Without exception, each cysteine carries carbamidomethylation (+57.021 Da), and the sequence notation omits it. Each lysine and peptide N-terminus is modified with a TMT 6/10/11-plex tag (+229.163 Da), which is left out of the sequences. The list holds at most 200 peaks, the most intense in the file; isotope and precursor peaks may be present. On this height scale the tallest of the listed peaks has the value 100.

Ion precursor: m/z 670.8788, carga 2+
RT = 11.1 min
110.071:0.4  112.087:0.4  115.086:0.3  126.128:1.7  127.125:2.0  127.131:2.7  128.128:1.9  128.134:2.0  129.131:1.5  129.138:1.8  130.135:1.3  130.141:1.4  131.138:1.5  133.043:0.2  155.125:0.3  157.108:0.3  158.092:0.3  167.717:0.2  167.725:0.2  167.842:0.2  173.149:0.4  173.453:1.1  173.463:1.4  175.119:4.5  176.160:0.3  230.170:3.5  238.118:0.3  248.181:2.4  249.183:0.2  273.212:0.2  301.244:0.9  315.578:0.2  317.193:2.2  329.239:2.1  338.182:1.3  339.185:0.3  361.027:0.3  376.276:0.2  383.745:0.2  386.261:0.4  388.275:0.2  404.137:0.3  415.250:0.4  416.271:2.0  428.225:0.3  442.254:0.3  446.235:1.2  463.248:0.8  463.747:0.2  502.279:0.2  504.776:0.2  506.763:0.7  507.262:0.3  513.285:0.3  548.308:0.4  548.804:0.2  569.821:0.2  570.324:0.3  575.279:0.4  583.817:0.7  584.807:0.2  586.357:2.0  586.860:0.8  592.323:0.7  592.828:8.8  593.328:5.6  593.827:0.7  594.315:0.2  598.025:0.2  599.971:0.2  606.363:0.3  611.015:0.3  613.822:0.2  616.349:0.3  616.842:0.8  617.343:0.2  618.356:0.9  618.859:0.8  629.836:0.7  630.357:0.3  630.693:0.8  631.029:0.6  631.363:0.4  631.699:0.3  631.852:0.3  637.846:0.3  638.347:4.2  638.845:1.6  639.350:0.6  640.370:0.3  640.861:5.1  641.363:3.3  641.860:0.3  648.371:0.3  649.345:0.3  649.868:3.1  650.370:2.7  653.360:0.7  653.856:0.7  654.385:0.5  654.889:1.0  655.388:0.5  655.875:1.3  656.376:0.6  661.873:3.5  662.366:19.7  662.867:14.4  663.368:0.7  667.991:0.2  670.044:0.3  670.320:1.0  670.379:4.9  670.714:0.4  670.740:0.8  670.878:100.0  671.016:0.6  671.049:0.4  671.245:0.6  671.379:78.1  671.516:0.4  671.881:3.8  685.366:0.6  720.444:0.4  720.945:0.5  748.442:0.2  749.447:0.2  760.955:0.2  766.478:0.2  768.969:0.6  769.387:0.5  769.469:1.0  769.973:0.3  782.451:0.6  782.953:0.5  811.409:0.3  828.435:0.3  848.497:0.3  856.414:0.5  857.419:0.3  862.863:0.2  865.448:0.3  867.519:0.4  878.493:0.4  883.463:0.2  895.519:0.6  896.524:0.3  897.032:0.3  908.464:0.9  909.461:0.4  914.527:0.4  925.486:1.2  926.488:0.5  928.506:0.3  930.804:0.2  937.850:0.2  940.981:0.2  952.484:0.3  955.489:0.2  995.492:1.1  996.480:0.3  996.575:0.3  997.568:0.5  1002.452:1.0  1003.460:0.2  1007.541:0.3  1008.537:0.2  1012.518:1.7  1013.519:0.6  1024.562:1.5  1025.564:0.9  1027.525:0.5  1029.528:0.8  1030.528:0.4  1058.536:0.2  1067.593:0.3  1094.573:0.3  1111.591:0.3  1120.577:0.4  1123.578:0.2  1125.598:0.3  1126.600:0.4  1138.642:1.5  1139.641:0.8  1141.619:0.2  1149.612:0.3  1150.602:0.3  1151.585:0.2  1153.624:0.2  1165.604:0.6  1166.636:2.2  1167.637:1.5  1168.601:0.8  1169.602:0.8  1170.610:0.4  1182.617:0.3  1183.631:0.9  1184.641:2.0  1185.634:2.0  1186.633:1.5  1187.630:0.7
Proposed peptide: VSPPREEAAR
Match confidence: secure
Other candidates: nothing close
Calculated mass: 1339.7411 Da; Intensity explained: 51%; Bond coverage: 8 of 9
Fragment assignments: 112.087 immonium R-NH3, 126.128 reporter, 127.125 reporter, 127.131 reporter, 128.128 reporter, 128.134 reporter, 129.131 reporter, 129.138 reporter, 130.135 reporter, 130.141 reporter, 131.138 reporter, 157.108 y1-H2O, 158.092 y1-NH3, 175.119 y1, 230.170 intact tag, 301.244 a1, 317.193 y3, 329.239 b1, 383.745 b5++, 388.275 a2, 416.271 b2, 428.225 y4-H2O, 446.235 y4, 463.248 y8++, 463.747 y8++ M+1, 506.763 y9++, 507.262 y9++ M+1, 548.308 b8++, 575.279 y5, 583.817 b9++, 661.873 precursor-H2O++, 662.366 precursor-NH3++, 662.867 precursor-NH3++ M+1, 663.368 precursor-NH3++ M+2, 670.878 precursor++, 749.447 b5-NH3, 766.478 b5, 811.409 y7-NH3, 828.435 y7, 867.519 a6, 878.493 b6-NH3, 895.519 b6, 896.524 b6 M+1, 908.464 y8-NH3, 909.461 y8-NH3 M+1, 925.486 y8, 926.488 y8 M+1, 995.492 y9-NH3, 1007.541 b7-NH3, 1008.537 b7-NH3 M+1, 1012.518 y9, 1013.519 y9 M+1, 1024.562 b7, 1025.564 b7 M+1, 1138.642 a9, 1139.641 a9 M+1, 1149.612 b9-NH3, 1166.636 b9, 1167.637 b9 M+1

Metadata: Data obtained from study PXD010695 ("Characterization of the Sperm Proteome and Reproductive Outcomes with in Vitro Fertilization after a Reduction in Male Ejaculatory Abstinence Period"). Sample origin: Homo sapiens. Sample details: material: sperm from semen; clinical group: normal. Protease for the digest: trypsin. Measured on Orbitrap Fusion (HCD).